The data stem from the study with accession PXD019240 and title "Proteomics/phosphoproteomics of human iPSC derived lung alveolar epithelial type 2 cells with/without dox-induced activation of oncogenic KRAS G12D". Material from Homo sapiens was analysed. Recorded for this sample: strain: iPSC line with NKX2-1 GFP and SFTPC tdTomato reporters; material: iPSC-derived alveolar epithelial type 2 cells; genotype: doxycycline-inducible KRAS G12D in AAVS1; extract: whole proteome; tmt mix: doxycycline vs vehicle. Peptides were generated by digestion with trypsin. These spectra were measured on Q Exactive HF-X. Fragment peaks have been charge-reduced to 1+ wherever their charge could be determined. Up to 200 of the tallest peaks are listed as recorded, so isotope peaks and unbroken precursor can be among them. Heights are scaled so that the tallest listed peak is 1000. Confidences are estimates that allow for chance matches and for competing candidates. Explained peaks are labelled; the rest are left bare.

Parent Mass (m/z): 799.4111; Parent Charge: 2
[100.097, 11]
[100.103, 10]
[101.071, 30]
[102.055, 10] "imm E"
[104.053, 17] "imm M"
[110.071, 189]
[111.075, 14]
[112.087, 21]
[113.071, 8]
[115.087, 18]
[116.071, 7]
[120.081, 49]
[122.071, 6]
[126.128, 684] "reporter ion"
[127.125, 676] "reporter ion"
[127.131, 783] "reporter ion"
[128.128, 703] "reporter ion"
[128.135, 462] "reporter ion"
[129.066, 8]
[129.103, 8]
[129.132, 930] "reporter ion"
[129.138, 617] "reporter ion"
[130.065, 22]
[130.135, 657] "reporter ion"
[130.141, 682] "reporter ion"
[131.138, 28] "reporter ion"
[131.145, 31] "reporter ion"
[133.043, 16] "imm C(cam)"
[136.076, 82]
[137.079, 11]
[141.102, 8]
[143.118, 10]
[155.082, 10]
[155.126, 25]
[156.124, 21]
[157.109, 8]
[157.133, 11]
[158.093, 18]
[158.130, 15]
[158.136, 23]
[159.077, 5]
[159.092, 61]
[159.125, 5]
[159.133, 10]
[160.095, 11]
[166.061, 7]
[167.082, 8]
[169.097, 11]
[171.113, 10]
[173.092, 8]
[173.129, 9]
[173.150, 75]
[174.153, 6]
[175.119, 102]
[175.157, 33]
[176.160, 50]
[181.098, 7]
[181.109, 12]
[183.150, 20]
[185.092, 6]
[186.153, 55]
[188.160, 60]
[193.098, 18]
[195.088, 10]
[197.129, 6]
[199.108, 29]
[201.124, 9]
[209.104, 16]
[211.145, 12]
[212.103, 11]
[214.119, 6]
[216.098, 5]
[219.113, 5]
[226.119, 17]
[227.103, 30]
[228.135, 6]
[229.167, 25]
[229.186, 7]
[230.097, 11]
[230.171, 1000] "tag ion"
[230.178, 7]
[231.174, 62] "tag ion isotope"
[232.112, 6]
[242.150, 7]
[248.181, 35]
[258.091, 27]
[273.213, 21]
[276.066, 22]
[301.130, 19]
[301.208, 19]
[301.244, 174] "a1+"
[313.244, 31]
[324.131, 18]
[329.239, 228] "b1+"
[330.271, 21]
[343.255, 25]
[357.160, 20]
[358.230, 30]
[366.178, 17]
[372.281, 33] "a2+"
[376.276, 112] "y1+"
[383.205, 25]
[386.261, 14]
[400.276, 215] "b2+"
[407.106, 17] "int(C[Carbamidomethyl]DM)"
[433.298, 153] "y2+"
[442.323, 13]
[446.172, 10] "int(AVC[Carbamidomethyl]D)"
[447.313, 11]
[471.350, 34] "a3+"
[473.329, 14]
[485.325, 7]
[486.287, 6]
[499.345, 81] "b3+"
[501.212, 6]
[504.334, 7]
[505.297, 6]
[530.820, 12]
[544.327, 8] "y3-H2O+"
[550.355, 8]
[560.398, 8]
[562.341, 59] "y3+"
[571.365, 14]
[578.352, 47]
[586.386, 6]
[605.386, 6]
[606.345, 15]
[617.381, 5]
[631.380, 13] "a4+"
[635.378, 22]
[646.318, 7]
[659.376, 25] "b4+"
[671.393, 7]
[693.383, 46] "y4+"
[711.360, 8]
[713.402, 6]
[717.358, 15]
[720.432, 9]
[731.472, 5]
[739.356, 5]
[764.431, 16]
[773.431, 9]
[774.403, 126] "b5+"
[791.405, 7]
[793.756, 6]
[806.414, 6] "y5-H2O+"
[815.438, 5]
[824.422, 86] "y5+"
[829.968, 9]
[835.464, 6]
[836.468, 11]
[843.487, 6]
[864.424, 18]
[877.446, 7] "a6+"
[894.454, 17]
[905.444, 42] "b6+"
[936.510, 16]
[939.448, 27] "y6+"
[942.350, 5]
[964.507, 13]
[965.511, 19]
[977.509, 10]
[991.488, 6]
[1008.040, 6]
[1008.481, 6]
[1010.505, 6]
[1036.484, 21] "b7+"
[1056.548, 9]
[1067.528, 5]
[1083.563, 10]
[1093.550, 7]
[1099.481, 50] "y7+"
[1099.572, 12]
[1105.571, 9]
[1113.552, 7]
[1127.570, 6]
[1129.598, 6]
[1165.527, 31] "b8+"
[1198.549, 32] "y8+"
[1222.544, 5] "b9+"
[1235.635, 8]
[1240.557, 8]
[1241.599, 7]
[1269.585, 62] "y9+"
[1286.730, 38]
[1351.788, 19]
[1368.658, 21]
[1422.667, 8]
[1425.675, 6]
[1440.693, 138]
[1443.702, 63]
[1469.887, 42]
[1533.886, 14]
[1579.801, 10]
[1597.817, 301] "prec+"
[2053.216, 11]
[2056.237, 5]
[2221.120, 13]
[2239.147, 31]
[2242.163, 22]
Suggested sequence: [TMT6plex]-VAVC[Carbamidomethyl]DMMEGK[TMT6plex]
Est. probability: 99%
PTMs: a TMT 6/10/11-plex tag on the N-terminus, carbamidomethylation on C4 and a TMT 6/10/11-plex tag on K10
Chemical formula: C61[13C]8H118N14[15N]2O20S3
Calculated monoisotopic mass: 1596.8080 Da
Share of listed intensity explained: 77%
Backbone bonds with an ion: 9 of 9
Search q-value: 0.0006
Species: Homo sapiens